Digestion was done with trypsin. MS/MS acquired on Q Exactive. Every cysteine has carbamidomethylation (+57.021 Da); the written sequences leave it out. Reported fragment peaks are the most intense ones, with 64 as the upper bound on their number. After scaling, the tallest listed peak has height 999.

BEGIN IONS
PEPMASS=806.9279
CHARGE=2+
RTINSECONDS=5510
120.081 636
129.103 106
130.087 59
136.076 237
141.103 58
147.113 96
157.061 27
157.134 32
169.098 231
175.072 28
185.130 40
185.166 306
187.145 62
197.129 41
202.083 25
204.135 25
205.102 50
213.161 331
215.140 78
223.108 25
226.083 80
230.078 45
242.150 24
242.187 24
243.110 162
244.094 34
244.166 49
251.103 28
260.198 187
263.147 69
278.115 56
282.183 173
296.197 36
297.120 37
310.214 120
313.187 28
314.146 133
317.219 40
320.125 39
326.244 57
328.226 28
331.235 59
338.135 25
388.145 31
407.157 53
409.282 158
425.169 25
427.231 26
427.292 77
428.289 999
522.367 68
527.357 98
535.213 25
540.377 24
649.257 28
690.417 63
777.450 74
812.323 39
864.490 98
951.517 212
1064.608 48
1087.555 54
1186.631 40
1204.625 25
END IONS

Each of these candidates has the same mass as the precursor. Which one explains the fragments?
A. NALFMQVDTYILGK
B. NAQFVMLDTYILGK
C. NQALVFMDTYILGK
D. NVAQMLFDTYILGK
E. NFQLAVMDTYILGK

C = NQALVFMDTYILGK. How many b and y ions match? 3 for A, 4 for B, 8 for C, 3 for D and 3 for E.

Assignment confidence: very high, 99%
Fragment annotation:
  147.113 y1
  204.135 y2
  317.219 y3
  1087.555 y9
  1186.631 y10
  243.110 b2
  314.146 b3
  427.231 b4
  129.103 y1-H2O
  130.087 y1-NH3
  226.083 b2-NH3
  297.120 b3-NH3
  313.187 int(QAL)
  120.081 Imm-F
  136.076 Imm-Y
Probable second peptide in the scan: VLLTIYNSADNFLSSSYVPALK [z=3] - b2 213.161, y2 260.198, b3 326.244, y3 331.235, b4 427.292, y4 428.289, y5 527.357, b5 540.377, y6 690.417, y7 777.450, y8 864.490, y9 951.517, y10 1064.608, b11 1204.625